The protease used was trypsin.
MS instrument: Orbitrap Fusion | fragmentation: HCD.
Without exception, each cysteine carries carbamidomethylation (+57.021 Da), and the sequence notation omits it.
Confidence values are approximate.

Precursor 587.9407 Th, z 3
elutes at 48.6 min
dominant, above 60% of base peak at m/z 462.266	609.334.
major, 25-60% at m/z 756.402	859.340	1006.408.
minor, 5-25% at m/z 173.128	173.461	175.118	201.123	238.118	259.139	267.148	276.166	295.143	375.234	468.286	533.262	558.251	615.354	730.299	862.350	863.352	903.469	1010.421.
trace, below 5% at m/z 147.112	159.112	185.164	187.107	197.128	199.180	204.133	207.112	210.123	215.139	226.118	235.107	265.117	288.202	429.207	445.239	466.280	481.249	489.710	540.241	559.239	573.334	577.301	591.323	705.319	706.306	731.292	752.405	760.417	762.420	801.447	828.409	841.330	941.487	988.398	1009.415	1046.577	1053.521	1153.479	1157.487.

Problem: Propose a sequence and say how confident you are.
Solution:
- AGGDKEN[Deamidated]GEFFFSVTR (prob. 0.95)

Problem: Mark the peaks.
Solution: y1 +R = 175.118; y2 +T = 276.166; y3 +V = 375.234; y4 +S = 462.266; y5 +F = 609.334; y6 +F = 756.402; y7 +F = 903.469; b5 = 429.207; b6 +E = 558.251; b8 +N[Deamidated]G = 730.299; b9 +E = 859.340; b10 +F = 1006.408; b11 +F = 1153.479; y2-NH3 = 259.139; y4-NH3 = 445.239; y5-H2O = 591.323; b6-H2O = 540.241; b9-H2O = 841.330; b10-H2O = 988.398; int(SV-CO) = 159.112; int(VT-CO) = 173.128; int(SV) = 187.107; int(VT) = 201.123; int(FS-CO) = 207.112; int(FS) = 235.107; int(FF-CO) = 267.148; int(FF) = 295.143

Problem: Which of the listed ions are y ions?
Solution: y1, y2, y3, y4, y5, y6 and y7.